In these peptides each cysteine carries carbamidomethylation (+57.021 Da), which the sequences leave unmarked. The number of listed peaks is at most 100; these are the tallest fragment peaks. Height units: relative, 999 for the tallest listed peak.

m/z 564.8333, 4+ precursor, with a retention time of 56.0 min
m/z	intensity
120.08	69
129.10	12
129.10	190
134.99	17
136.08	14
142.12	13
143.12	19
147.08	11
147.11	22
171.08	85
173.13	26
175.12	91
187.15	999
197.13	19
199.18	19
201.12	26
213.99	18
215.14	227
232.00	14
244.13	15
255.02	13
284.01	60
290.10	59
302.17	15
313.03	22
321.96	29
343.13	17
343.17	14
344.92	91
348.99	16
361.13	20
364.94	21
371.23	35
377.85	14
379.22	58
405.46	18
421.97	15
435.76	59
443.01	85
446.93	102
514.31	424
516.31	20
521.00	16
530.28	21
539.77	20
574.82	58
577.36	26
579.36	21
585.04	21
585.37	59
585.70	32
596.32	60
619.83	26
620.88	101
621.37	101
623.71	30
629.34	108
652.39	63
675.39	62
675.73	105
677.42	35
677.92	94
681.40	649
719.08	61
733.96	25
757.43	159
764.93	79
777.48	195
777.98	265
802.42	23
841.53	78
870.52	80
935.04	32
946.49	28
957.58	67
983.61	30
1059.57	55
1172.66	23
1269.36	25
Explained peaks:
y1 +R: 175.12
y4 +PNK: 514.31
y5 +D: 629.34
y6 +K: 757.43
y6(2+): 379.22
y7 +I: 870.52
y7(2+): 435.76
y8 +L: 983.61
y10(2+) +GL: 577.36
y11(2+) +S: 620.88
y12(2+) +L: 677.42
y13(2+) +L: 733.96
y14(2+) +S: 777.48
y15(2+) +K: 841.53
y16(3+) +A: 585.04
y18(3+) +SD: 652.39
y19(3+) +S: 681.40
y20(3+) +L: 719.08
b2 +TL: 215.14
b3 +S: 302.17
b2-H2O: 197.13
a2: 187.15
internal LS-CO: 173.13
internal LS: 201.12
internal SSD: 290.10
internal LLSG: 371.23
y14(2+) isotope: 777.98
Shortlist:
1. TLSSDAKSLLSGLLIKDPNKR [99%]
Modifications: none
Explained intensity: 65%
Measured neutral mass: 2255.304 Da
Residues the ladder does not order: S4-D5, G12-L13, P18-K20

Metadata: This one is from Homo sapiens. Protein digestion was performed with trypsin. MS2 fragmentation method: HCD.